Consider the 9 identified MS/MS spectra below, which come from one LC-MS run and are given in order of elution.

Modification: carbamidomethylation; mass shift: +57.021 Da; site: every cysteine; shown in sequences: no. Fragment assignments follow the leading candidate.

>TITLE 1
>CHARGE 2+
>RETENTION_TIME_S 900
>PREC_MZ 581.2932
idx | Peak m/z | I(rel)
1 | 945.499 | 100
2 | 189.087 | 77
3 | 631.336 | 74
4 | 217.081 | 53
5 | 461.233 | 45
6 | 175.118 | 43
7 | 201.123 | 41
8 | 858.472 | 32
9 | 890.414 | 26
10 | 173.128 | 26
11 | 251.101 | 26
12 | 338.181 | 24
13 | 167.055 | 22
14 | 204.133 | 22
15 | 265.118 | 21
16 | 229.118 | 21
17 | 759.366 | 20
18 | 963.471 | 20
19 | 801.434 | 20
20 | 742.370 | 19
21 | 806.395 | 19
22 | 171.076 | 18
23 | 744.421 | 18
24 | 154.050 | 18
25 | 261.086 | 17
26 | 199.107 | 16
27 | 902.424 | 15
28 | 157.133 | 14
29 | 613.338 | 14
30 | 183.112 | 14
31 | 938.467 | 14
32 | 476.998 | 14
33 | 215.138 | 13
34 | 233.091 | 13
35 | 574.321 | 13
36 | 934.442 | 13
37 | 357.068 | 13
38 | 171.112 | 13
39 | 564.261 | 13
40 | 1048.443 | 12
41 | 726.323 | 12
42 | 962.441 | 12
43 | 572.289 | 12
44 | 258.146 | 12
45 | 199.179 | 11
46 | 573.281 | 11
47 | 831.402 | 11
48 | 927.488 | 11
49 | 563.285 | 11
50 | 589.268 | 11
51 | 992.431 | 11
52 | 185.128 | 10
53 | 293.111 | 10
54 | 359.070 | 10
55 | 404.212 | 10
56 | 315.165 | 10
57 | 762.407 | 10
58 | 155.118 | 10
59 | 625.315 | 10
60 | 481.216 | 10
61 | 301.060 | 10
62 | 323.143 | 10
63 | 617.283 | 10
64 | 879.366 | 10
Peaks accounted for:
204.133: y2
404.212: y4
461.233: y5
574.321: y6
631.336: y7
744.421: y8
801.434: y9
858.472: y10
945.499: y11
217.081: b2
315.165: y3-H2O
927.488: y11-H2O
189.087: a2
572.289: precursor-H2O++
Candidate sequences: {"SESGGLGLGAEGK": 0.99}
Formula: C47H80N14O20; Theoretical neutral mass: 1160.5673 Da; Error: +3.9 ppm; Matched intensity: 39%; Precursor neutral mass: 1160.572 Da

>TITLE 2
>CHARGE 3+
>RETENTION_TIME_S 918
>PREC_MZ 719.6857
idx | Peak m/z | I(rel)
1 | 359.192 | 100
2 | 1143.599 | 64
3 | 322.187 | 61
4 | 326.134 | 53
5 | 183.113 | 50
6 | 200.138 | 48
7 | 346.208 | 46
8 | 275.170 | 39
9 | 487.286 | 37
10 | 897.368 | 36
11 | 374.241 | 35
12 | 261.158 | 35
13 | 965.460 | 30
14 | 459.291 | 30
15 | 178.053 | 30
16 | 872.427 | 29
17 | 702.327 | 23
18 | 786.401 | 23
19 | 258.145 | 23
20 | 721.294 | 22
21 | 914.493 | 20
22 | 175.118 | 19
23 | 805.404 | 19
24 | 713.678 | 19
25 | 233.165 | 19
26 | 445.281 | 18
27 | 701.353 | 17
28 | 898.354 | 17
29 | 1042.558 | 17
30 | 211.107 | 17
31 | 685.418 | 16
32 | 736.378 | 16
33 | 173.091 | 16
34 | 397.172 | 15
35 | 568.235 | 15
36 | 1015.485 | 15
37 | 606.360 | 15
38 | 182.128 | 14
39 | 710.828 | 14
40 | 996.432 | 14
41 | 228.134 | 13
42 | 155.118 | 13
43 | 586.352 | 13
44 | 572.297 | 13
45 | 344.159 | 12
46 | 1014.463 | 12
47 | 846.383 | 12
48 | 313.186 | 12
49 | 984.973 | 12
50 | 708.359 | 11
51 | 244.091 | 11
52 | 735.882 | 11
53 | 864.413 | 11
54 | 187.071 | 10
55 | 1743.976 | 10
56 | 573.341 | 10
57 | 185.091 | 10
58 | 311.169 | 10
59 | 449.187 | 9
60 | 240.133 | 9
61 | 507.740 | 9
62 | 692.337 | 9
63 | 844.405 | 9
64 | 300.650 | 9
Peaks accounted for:
359.192: y3
487.286: y4
586.352: y5
685.418: y6
914.493: y8
1042.558: y9
1143.599: y10
572.297: y10++
735.882: y14++
786.401: y15++
872.427: y17++
965.460: y19++
228.134: b2
1014.463: b11
211.107: b2-NH3
326.134: b3-NH3
397.172: b4-NH3
568.235: b6-H2O
897.368: b10-H2O
898.354: b10-NH3
996.432: b11-H2O
200.138: a2
713.678: precursor-H2O+++
187.071: internal-DA
240.133: internal-GVT-H2O
244.091: internal-DAG
258.145: internal-GVT
736.378: y14++ M+1
Candidate sequences: {"QVDAGDTGNGVTQNDVVKPDK": 0.99}
Formula: C88H145N27O36; Theoretical neutral mass: 2156.0346 Da; Error: +0.3 ppm; Matched intensity: 50%; Precursor neutral mass: 2156.035 Da

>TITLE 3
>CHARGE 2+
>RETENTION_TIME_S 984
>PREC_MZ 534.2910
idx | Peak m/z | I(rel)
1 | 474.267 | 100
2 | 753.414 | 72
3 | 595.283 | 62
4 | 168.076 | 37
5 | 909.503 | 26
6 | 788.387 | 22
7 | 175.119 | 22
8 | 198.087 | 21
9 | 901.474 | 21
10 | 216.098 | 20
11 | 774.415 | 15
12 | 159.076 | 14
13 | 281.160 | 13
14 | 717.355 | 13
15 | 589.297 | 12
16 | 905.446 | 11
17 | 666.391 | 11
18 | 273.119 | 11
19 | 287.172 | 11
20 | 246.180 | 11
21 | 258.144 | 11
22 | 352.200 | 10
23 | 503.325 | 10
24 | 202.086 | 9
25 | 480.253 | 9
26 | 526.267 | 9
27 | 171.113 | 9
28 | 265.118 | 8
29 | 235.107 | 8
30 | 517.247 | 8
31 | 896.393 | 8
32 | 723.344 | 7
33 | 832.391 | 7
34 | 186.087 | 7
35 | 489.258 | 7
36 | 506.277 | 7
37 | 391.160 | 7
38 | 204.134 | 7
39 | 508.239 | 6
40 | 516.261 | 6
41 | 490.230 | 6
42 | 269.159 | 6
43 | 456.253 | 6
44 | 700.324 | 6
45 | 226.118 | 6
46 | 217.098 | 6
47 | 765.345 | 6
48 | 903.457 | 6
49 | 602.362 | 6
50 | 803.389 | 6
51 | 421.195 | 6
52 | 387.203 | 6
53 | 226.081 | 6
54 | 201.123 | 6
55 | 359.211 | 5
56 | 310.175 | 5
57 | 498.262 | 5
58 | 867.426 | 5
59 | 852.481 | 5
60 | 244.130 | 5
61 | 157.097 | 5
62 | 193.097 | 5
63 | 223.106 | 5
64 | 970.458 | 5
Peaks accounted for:
246.180: y2
503.325: y5
753.414: y7
852.481: y8
909.503: y9
159.076: b2
216.098: b3
198.087: b3-H2O
903.457: b10-H2O
226.118: internal-SGV-H2O
244.130: internal-SGV
258.144: internal-SAV
Candidate sequences: {"ASGVSYSAVVK": 0.99}
Formula: C47H78N12O16; Theoretical neutral mass: 1066.5659 Da; Error: +1.5 ppm; Matched intensity: 25%; Precursor neutral mass: 1066.567 Da

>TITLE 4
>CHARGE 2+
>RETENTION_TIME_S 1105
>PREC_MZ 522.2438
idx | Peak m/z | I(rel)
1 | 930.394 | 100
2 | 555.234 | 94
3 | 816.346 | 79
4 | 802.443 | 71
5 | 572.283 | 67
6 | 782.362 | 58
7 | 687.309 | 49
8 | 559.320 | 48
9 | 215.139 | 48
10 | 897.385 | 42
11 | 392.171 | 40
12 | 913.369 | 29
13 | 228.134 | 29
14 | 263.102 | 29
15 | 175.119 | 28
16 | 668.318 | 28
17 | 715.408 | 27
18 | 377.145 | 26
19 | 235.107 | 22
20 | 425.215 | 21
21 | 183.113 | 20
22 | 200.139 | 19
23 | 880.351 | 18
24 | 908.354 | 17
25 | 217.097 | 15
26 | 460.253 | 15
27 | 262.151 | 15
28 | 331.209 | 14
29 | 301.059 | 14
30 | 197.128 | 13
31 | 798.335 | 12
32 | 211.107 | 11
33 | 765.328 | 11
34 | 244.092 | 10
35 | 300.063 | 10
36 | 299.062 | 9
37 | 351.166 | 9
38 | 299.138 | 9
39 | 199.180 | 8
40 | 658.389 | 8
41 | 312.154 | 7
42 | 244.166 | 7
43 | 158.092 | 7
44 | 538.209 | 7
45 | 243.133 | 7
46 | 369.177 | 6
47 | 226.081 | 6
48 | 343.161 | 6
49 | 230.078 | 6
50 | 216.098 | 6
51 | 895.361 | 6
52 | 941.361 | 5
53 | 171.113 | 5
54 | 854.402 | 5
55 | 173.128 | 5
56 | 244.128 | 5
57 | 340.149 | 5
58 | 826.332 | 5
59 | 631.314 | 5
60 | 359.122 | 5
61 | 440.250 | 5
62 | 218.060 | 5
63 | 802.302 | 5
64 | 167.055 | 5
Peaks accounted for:
175.119: y1
262.151: y2
425.215: y3
572.283: y4
687.309: y5
816.346: y6
930.394: y7
228.134: b2
158.092: y1-NH3
798.335: y6-H2O
913.369: y7-NH3
211.107: b2-NH3
340.149: b3-NH3
200.139: a2
359.122: internal-NED
Candidate sequences: {"INEDFYSR": 0.99}
Formula: C46H66N12O16; Theoretical neutral mass: 1042.4720 Da; Error: +1.0 ppm; Matched intensity: 36%; Protein match: Endoplasmic reticulum-Golgi intermediate compartment protein 3-like (LOC104228375, A0A1U7WGQ1); Position in protein: 17-24; Precursor neutral mass: 1042.473 Da

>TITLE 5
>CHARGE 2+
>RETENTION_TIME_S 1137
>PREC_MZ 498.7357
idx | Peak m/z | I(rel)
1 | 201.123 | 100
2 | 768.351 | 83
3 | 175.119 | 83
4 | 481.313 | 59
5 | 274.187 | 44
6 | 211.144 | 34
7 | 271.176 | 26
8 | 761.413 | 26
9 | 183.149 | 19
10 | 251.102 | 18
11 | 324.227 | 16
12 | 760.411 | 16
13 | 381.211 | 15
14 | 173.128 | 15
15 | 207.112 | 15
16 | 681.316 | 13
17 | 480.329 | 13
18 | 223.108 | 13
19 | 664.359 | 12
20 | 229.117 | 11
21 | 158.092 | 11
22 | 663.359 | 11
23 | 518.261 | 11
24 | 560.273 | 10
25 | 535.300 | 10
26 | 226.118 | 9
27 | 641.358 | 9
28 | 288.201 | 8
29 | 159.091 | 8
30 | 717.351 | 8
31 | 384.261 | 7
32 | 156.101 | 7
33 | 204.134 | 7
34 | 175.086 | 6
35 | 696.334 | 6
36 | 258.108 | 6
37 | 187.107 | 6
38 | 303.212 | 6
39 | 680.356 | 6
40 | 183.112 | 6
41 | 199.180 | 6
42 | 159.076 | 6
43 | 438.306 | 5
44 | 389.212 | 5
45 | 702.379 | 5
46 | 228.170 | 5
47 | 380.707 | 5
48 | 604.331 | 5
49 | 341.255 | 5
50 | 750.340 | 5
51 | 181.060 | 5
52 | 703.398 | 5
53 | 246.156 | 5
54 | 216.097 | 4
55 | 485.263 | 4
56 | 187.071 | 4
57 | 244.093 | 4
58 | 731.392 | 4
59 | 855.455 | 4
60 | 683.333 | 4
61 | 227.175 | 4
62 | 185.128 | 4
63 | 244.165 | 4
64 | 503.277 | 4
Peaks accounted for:
175.119: y1
274.187: y2
389.212: y3
518.261: y4
681.316: y5
768.351: y6
229.117: b2
158.092: y1-NH3
750.340: y6-H2O
201.123: a2
223.108: internal-SY-CO
251.102: internal-SY
Candidate sequences: {"DISYEDVR": 0.99}
Formula: C42H65N11O17; Theoretical neutral mass: 995.4560 Da; Error: +0.9 ppm; Matched intensity: 44%; Precursor neutral mass: 995.457 Da

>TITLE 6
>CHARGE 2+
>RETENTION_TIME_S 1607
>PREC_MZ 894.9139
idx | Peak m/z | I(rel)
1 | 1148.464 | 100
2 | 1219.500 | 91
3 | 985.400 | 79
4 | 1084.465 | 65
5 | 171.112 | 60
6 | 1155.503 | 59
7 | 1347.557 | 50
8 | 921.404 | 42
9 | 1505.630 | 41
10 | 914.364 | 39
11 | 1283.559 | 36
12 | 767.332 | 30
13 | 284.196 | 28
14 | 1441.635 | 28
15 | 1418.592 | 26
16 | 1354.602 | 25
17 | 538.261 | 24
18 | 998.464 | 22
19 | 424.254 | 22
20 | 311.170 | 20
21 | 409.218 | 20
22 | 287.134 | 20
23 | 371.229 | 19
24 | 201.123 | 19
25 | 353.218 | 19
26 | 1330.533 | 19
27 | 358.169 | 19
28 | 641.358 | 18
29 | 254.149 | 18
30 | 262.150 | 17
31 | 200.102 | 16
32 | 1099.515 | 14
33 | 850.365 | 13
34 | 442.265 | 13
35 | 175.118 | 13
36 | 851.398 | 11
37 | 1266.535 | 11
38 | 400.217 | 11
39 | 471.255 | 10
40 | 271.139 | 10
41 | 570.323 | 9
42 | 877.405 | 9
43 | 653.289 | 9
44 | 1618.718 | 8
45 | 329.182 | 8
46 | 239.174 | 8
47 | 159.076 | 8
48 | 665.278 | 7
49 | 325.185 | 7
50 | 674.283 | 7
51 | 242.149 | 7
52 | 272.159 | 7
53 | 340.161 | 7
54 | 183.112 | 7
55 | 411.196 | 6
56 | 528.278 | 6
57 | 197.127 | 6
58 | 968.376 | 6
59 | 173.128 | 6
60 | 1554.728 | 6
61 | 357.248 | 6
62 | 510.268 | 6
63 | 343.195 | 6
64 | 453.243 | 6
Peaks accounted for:
175.118: y1
262.150: y2
409.218: y3
538.261: y4
653.289: y5
767.332: y6
914.364: y7
985.400: y8
1148.464: y9
1219.500: y10
1347.557: y11
674.283: y11++
1418.592: y12
1505.630: y13
1618.718: y14
171.112: b2
284.196: b3
371.229: b4
442.265: b5
570.323: b6
641.358: b7
850.365: y7-CH4SO
921.404: y8-CH4SO
968.376: y8-NH3
1084.465: y9-CH4SO
1155.503: y10-CH4SO
1283.559: y11-CH4SO
1330.533: y11-NH3
665.278: y11-H2O++
1354.602: y12-CH4SO
1441.635: y13-CH4SO
353.218: b4-H2O
424.254: b5-H2O
159.076: internal-SA
173.128: internal-LS-CO
183.112: internal-LS-H2O
200.102: internal-AQ
201.123: internal-LS
254.149: internal-LSA-H2O
271.139: internal-AQA
272.159: internal-LSA
287.134: internal-SAQ
358.169: internal-SAQA
400.217: internal-LSAQ
Candidate sequences: {"AVLSAQAYAM[Oxidation]NDEFSR": 0.99}
Formula: C76H117N21O27S; Theoretical neutral mass: 1787.8148 Da; Error: -0.9 ppm; Matched intensity: 87%; Precursor neutral mass: 1787.813 Da

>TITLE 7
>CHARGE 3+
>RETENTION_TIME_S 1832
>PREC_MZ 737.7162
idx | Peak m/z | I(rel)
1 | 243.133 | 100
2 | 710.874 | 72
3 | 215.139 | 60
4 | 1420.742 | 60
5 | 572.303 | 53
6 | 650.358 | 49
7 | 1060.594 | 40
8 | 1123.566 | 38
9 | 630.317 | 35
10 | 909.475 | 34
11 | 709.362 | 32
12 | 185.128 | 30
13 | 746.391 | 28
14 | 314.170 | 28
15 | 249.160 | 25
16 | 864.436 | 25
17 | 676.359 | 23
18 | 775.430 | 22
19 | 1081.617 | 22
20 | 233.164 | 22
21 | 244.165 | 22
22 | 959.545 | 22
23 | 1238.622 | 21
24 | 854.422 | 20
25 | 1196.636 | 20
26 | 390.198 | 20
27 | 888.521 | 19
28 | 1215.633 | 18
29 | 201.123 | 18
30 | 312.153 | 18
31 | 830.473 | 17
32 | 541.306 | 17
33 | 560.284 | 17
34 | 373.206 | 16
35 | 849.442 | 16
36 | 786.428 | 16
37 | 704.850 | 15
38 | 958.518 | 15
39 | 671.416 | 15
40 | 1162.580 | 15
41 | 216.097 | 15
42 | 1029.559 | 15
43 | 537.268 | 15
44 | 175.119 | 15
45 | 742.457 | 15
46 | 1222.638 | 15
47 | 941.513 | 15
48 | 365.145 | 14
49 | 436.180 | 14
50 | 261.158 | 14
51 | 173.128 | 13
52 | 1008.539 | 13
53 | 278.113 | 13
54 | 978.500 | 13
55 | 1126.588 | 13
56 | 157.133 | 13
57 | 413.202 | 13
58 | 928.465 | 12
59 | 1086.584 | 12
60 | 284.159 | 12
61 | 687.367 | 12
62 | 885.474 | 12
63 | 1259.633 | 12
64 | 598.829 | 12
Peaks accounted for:
572.303: y5
709.362: y6
909.475: y8
1008.539: y9
1123.566: y10
1222.638: y11
1420.742: y13
710.874: y13++
746.391: y14++
928.465: y17++
243.133: b2
215.139: a2
314.170: internal-VDV
365.145: internal-SYN
413.202: internal-PTVD
436.180: internal-SYNA
Candidate sequences: {"LELSYNAPTVDVTVHPDNVK": 0.99}
Formula: C98H155N25O33; Theoretical neutral mass: 2210.1219 Da; Error: +2.2 ppm; Matched intensity: 40%; Protein match: Uncharacterized protein (LOC107814223, A0A1S4C1P2); Position in protein: 213-232; Precursor neutral mass: 2210.127 Da

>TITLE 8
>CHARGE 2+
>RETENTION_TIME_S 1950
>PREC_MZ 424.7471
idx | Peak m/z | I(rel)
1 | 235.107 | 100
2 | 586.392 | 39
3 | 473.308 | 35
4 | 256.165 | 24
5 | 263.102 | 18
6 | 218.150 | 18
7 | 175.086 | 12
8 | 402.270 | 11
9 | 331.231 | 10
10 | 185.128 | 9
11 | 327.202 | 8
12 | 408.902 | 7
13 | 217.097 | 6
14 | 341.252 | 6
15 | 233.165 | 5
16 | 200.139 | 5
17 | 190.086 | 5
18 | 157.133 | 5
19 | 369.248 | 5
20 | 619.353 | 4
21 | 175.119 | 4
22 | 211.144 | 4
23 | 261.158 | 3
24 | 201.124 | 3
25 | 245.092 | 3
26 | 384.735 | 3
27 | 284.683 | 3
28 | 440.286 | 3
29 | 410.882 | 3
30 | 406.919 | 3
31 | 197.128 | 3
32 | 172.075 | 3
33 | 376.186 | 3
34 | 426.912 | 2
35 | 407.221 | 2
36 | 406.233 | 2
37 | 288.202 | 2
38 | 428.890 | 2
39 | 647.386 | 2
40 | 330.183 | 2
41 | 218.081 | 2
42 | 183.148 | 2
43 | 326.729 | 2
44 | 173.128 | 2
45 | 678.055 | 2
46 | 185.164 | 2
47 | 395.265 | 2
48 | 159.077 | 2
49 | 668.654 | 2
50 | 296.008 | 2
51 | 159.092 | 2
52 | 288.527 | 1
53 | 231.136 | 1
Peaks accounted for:
218.150: y2
331.231: y3
402.270: y4
473.308: y5
586.392: y6
263.102: b2
376.186: b3
200.139: y2-H2O
201.124: y2-NH3
245.092: b2-H2O
235.107: a2
157.133: internal-LA-CO
185.128: internal-LA
233.165: internal-FL-CO
256.165: internal-LAA
261.158: internal-FL
327.202: internal-AALA
369.248: internal-LAAL
Candidate sequences: {"DFLAALAK": 0.99}
Formula: C40H65N9O11; Theoretical neutral mass: 847.4804 Da; Error: -0.8 ppm; Matched intensity: 75%; Precursor neutral mass: 847.480 Da

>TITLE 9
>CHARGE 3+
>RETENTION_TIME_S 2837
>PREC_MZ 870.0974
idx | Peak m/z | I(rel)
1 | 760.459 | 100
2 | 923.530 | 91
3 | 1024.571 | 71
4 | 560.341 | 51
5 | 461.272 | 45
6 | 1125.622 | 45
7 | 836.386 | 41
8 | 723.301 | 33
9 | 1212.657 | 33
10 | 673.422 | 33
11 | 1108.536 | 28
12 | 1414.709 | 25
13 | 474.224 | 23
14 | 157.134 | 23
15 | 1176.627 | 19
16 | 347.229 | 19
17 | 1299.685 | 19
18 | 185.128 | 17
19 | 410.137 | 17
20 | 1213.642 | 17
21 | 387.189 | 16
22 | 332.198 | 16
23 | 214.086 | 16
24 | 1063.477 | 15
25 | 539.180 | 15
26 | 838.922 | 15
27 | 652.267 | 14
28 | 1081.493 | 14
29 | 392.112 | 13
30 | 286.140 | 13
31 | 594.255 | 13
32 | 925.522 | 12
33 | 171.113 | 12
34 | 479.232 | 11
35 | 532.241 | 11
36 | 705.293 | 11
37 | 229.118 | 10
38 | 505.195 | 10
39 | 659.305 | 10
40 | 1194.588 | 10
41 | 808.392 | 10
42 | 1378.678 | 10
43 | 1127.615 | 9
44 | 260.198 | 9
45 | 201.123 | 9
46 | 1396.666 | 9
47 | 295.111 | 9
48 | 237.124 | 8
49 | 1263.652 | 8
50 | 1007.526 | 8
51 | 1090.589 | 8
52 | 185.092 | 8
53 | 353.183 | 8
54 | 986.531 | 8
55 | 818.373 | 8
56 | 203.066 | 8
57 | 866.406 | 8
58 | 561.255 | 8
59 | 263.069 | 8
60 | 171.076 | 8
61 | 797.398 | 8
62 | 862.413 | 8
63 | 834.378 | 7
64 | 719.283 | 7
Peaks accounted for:
260.198: y2
347.229: y3
461.272: y4
560.341: y5
673.422: y6
760.459: y7
923.530: y8
1024.571: y9
1125.622: y10
1212.657: y11
1299.685: y12
1414.709: y13
185.128: b2
332.198: b3
479.232: b4
594.255: b5
723.301: b6
836.386: b7
1081.493: b10
1194.588: b11
659.305: b6-CH4SO
705.293: b6-H2O
818.373: b7-H2O
1063.477: b10-H2O
157.134: a2
808.392: a7
171.113: internal-GL
201.123: internal-IS
203.066: internal-DS
229.118: internal-LD
263.069: internal-M[Oxidation]D
286.140: internal-GLD
295.111: internal-FM[Oxidation]
387.189: internal-TGLD
392.112: internal-M[Oxidation]DE
410.137: internal-FM[Oxidation]D
505.195: internal-M[Oxidation]DEI
539.180: internal-FM[Oxidation]DE
Candidate sequences: {"ALFM[Oxidation]DEISTGLDSSTTYSIVNSLK": 0.99}
Formula: C113H182N26O42S; Theoretical neutral mass: 2607.2626 Da; Error: +3.0 ppm; Matched intensity: 76%; Precursor neutral mass: 2607.270 Da

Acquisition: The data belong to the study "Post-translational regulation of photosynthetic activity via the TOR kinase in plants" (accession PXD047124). In terms of species, the sample is from Nicotiana benthamiana. The study asks how TOR kinase regulates the chloroplast ppGpp synthase RSH3. Proteomic runs in Nicotiana benthamiana leaves test proximity labelling of proteins by TurboID-LST8 against a TurboID-YFP control (with or without co-expressed RSH3-GFP, 30 min or 2 h biotin). They also map phosphosites on immunoprecipitated RSH3 N-terminal region-GFP after TOR inhibition with AZD-8055 or a mock control. Sample conditions: material: leaf; treatment: biotin labelling; extract: streptavidin enrichment of biotinylated proteins. The proteins underwent trypsin digestion. Instrument and fragmentation method: Q Exactive, HCD.